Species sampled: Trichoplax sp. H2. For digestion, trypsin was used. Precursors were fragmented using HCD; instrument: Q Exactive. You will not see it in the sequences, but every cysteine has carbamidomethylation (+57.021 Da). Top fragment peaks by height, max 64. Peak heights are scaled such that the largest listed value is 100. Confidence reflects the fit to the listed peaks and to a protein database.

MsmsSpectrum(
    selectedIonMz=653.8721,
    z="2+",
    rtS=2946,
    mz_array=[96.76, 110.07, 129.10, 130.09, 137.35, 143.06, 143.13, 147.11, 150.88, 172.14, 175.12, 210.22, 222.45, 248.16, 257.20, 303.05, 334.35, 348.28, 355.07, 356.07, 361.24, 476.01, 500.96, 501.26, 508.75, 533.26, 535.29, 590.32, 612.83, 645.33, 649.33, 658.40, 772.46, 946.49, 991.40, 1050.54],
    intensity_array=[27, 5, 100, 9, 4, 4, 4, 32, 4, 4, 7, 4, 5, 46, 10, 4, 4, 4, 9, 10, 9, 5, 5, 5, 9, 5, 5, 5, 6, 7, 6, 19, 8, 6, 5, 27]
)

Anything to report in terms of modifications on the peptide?
No.

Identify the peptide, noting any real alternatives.
KKYDNPTVLTK - 99%

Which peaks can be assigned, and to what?
y1-H2O 129.10
y1-NH3 130.09
y1 147.11
y2 248.16
b2 257.20
y3 361.24
b4 535.29
b5 649.33
y6 658.40
y7 772.46
b8 946.49
y9 1050.54

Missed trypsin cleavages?
2, after K1 and K2.